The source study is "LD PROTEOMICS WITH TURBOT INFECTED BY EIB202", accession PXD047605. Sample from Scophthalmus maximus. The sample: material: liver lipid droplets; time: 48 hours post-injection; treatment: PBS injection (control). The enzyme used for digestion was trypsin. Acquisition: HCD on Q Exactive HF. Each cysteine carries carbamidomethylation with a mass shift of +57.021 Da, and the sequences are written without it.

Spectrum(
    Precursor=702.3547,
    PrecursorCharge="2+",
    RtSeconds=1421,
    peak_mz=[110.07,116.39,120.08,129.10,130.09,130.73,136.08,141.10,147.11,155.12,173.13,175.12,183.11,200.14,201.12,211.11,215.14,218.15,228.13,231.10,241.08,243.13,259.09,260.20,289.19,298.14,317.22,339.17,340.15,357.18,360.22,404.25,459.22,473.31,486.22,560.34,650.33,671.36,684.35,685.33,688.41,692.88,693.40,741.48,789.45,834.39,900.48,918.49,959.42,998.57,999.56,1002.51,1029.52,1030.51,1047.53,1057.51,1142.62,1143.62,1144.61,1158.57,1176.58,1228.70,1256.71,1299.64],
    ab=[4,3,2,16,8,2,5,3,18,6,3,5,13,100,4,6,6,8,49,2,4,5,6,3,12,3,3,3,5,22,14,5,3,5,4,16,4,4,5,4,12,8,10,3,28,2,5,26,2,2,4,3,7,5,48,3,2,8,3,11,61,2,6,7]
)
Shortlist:
#1 NLEEETQSLAAAK (firm)
Chemical formula: C58H98N16O24 | Theoretical neutral mass: 1402.6940 Da | Error: +0.6 ppm | Bonds covered: 11 of 12 | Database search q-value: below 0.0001 | Order taken from the database: N1-L2
Fragment matches: 129.10 -> y(1)-18, 130.09 -> y(1)-17, 147.11 -> y(1), 200.14 -> a(2), 201.12 -> y(2)-17, 211.11 -> b(2)-17, 215.14 -> internal LE-28, 218.15 -> y(2), 228.13 -> b(2), 231.10 -> internal ET, 241.08 -> internal EE-18, 243.13 -> internal LE, 259.09 -> internal EE, 289.19 -> y(3), 339.17 -> b(3)-18, 340.15 -> b(3)-17, 357.18 -> b(3), 360.22 -> y(4), 473.31 -> y(5), 486.22 -> b(4), 560.34 -> y(6), 688.41 -> y(7), 789.45 -> y(8), 900.48 -> y(9)-18, 918.49 -> y(9), 1029.52 -> y(10)-18, 1030.51 -> y(10)-17, 1047.53 -> y(10), 1158.57 -> y(11)-18, 1176.58 -> y(11)